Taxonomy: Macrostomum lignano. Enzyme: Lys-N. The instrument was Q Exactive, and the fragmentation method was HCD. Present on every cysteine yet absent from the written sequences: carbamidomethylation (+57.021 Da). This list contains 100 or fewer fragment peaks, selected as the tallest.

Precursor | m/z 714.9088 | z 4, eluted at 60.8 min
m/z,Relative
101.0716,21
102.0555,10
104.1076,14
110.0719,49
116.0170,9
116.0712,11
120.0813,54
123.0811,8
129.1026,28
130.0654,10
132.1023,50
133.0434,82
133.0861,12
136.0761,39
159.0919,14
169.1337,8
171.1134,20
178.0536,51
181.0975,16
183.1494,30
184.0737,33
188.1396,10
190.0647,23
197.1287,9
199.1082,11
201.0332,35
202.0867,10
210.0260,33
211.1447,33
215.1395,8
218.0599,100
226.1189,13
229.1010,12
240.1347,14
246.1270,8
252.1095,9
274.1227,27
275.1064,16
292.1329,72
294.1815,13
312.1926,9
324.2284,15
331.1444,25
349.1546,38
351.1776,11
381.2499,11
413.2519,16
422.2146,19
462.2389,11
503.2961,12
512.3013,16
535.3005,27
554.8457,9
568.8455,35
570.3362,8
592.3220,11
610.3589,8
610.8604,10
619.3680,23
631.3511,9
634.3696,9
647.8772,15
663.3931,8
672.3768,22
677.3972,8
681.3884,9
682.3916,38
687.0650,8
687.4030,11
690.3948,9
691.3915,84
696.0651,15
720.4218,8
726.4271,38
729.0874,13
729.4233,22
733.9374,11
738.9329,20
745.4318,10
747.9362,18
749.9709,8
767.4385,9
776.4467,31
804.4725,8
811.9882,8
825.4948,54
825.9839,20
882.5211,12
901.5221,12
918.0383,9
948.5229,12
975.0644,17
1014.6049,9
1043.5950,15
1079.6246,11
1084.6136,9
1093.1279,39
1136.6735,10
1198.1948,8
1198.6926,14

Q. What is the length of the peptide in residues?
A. It contains 27 residues.

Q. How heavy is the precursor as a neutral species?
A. 2855.606 Da, where the mass equals 4 times (m/z − 1.00728).

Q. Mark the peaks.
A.
101.0716: immonium Q
110.0719: immonium H
132.1023: y1
133.0434: immonium C(cam)
169.1337: VP-CO internal
171.1134: IG internal
181.0975: PT-H2O internal
190.0647: GC-CO internal
197.1287: VP internal
199.1082: PT internal
211.1447: b2-NH3
215.1395: TL internal
218.0599: GC internal
252.1095: NH internal
274.1227: y2-H2O
292.1329: y2
294.1815: PTL-H2O internal
312.1926: PTL internal
324.2284: PLL internal
331.1444: y3-H2O
349.1546: y3
351.1776: NHV internal
381.2499: PLLG internal
413.2519: b7²⁺
422.2146: ANHV internal
462.2389: y4
503.2961: b9-H2O²⁺
512.3013: b9²⁺
568.8455: b10²⁺
610.3589: b11-H2O²⁺
610.8604: b11-NH3²⁺
619.3680: b11²⁺
647.8772: b12²⁺
672.3768: y6
682.3916: b13-H2O²⁺
691.3915: b13²⁺
696.0651: b20³⁺
726.4271: b6
729.0874: b21³⁺
729.4233: b21³⁺ iso1
738.9329: b14-H2O²⁺
747.9362: b14²⁺
767.4385: b15-H2O²⁺
776.4467: b15²⁺
825.4948: b7
825.9839: b16²⁺
882.5211: b17²⁺
918.0383: b18²⁺
975.0644: b19²⁺
1043.5950: b20²⁺
1084.6136: b21-NH3²⁺
1093.1279: b21²⁺
1136.6735: b10
1198.1948: b23²⁺
1198.6926: b23²⁺ iso1

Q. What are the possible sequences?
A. KVRQVDVPTLTGSIGVLANHVPLLGCL, firm

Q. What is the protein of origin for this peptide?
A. F-ATPase delta subunit (BOX15_Mlig029582g4, A0A267ERI7), residues 271 to 297 (shared; other genes: 1).

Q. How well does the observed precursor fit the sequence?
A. The calculated value is m/z 714.9087, and the resulting error is +0.2 ppm.

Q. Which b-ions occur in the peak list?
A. b6, b7, b9, b10, b11, b12, b13, b14, b15, b16, b17, b18, b19, b20, b21 and b23.

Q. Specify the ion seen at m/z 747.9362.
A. m/z: 747.9362 | Ion: b14²⁺ | Description: the first 14 residues (KVRQVDVPTLTGSI), charge 2+